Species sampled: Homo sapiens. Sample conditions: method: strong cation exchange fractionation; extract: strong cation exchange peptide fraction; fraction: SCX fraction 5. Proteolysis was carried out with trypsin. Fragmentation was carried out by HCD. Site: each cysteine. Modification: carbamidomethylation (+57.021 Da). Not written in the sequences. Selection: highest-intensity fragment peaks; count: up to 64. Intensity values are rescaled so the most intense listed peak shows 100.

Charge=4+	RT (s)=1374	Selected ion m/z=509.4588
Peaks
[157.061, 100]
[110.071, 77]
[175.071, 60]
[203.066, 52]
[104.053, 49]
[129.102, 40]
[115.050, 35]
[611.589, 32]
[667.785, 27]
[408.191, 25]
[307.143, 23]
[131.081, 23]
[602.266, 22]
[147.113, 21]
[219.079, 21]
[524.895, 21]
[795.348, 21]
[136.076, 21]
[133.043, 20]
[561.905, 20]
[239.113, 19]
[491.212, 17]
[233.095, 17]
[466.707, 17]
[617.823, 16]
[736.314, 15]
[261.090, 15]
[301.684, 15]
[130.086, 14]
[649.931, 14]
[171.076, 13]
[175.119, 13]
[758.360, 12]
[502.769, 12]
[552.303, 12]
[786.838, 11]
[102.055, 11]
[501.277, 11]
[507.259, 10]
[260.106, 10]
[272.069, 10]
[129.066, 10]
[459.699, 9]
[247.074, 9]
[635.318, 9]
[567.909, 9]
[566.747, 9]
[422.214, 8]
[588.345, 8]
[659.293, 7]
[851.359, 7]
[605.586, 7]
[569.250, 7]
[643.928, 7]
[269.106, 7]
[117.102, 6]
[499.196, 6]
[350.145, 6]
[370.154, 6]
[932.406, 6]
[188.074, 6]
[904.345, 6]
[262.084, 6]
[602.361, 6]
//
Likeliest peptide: SDMETHMAAEHCQVTCK
Certainty: 0.99
Calculated monoisotopic mass: 2033.8064 Da; Precursor mass error: -0.1 ppm; Cleavages seen: 15 of 16; From protein: TRAF-type zinc finger domain-containing protein 1 (TRAFD1, O14545); Precursor neutral mass: 2033.806 Da
Peaks accounted for: 110.071: imm. H; 175.071: a2; 203.066: b2; 104.053: imm. M; 129.102: y1-H2O; 611.589: y15^3; 667.785: y11^2; 408.191: y3; 307.143: y2; 602.266: y10^2; 147.113: y1; 219.079: int(DM-CO); 524.895: y13^3; 795.348: y6; 133.043: imm. C(cam); 239.113: int(TH); 491.212: y12^3; 233.095: int(ME-CO); 466.707: y7^2; 736.314: y12^2; 261.090: int(ME); 130.086: y1-NH3; 649.931: y16^3; 786.838: y13^2; 102.055: imm. E; 507.259: y4; 247.074: int(DM); 635.318: y5; 567.909: y14^3; 566.747: y9^2; 851.359: y14^2; 269.106: int(HM); 499.196: int(METH); 370.154: int(THM); 932.406: y7; 262.084: int(TC)